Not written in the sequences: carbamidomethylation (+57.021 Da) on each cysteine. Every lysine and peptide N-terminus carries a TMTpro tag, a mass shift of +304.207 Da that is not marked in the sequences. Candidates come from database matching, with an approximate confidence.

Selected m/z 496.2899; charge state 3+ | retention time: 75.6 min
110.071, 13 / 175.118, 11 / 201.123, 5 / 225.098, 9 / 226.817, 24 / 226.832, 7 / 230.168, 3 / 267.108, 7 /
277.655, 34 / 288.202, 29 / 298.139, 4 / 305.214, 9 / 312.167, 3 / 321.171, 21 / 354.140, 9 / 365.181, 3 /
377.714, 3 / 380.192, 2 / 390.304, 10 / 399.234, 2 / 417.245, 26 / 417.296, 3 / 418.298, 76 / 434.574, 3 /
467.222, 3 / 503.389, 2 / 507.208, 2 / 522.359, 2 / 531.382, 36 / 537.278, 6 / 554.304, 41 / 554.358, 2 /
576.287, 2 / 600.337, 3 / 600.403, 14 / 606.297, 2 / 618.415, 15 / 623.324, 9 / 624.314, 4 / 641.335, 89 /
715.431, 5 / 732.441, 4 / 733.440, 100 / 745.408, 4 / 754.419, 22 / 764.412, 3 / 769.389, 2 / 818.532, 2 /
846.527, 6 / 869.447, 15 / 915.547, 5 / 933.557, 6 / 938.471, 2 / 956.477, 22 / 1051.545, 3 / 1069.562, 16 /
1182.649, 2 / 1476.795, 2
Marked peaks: Imm-H 110.071; y1+ 175.118; internal LS 201.123; internal SH 225.098; internal HE 267.108; y4++ 277.655; y2+ 288.202; intact tag 305.214; y5-H2O++ 312.167; y5++ 321.171; internal SHE 354.140; y6++ 377.714; internal HEL 380.192; a1+ 390.304; y3-H2O+ 399.234; y3+ 417.245; b1+ 418.298; internal ISHE 467.222; a2+ 503.389; b2+ 531.382; y4-NH3+ 537.278; y4+ 554.304; b8++ 600.337; b3-H2O+ 600.403; b3+ 618.415; y5-H2O+ 623.324; y5-NH3+ 624.314; y5+ 641.335; b4-H2O+ 715.431; b4+ 733.440; y6+ 754.419; a5+ 818.532; b5+ 846.527; y7+ 869.447; b6-H2O+ 915.547; b6+ 933.557; y8-H2O+ 938.471; y8+ 956.477; y9-H2O+ 1051.545; y9+ 1069.562
Proposed sequence: LLSDISHELR
Confidence: 0.99
PTMs: only the fixed ones | Monoisotopic mass: 1485.8476 Da | Share of listed intensity explained: 90% | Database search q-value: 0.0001 | Measured neutral mass: 1485.848 Da | Order not shown by the fragments: none

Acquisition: The proteins had been digested by trypsin. Spectrometer: Orbitrap Fusion Lumos.